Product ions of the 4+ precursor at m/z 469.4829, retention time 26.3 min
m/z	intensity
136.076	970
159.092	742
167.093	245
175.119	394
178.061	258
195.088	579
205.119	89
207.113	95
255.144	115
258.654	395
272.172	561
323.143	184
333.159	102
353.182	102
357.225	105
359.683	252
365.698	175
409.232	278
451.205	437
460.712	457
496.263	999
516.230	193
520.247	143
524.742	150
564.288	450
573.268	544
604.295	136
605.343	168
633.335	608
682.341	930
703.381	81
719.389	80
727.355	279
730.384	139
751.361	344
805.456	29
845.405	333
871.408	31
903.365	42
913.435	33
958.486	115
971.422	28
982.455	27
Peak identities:
* 175.119 = y1 +R
* 258.654 = y4²⁺ +GQR
* 359.683 = y6²⁺ +SD
* 460.712 = y8²⁺ +SD
* 524.742 = y9²⁺ +Q
* 573.268 = y10²⁺ +P
* 357.225 = b3 +LSR
* 633.335 = b5 +FE
* 730.384 = b6 +P
* 365.698 = b6²⁺
* 516.230 = y9-NH3²⁺
* 605.343 = a5
What it could be:
  LSRFEPPQSDSDGQRR (very high)
Elemental formula: C77H123N27O28
Explained intensity: 29%
Bond coverage: 8 of 15
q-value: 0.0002
Species: Mus musculus
Precursor neutral mass: 1873.902 Da
Order not fixed by the main ion series: L1-R3, F4-E5, S9-D10, S11-D12, G13-R15

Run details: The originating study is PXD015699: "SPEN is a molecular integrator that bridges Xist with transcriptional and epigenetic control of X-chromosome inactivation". Taxon: Mus musculus. Conditions of this sample: material: nuclear extract; extract: GFP-trap immunoprecipitate. Cleaved with trypsin. Mass spectrometer Q Exactive HF-X, fragmentation HCD.